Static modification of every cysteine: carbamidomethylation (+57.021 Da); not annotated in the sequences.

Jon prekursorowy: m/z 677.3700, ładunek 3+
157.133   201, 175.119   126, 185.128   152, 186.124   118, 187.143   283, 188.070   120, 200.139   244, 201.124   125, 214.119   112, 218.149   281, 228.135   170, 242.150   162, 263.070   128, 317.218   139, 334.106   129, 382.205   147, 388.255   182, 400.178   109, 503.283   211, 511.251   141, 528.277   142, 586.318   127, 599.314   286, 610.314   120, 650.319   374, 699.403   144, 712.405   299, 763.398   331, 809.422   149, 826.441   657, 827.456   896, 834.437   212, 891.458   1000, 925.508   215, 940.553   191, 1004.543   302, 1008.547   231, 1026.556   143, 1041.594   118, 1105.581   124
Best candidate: AKAEQALNVTLGAIM(ox)DAVAK
Estimated confidence: 99%
Chemical formula: C87H152N24O29S
Cleavages seen: 15 of 19
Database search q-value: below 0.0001
Protein: Histone-like DNA-binding protein (HU) (hup, Q1LHG6)
Position in protein: 20-39
Observed mass: 2029.088 Da
Assignments:
  218.15 y2
  317.22 y3
  388.26 y4
  503.28 y5
  650.32 y6
  763.40 y7
  382.21 y7++
  834.44 y8
  891.46 y9
  1004.54 y10
  1105.58 y11
  200.14 b2
  528.28 b5
  599.31 b6
  712.41 b7
  826.44 b8
  925.51 b9
  1026.56 b10
  201.12 y2-NH3
  586.32 y6-CH4SO
  699.40 y7-CH4SO
  827.46 y9-CH4SO
  1041.59 y11-CH4SO
  511.25 b5-NH3
  1008.55 b10-H2O
  157.13 internal AL-CO
  185.13 internal AL
  186.12 internal NV-CO
  214.12 internal NV
  228.14 internal LN
  242.15 internal LGA
  263.07 internal M(ox)D
  334.11 internal M(ox)DA

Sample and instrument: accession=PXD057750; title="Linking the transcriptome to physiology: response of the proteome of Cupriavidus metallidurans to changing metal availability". Sample: Cupriavidus metallidurans CH34. Sample details: medium: Tris-buffered mineral salt medium with sodium gluconate. Digest: trypsin. These are HCD spectra acquired on Orbitrap Exploris 480.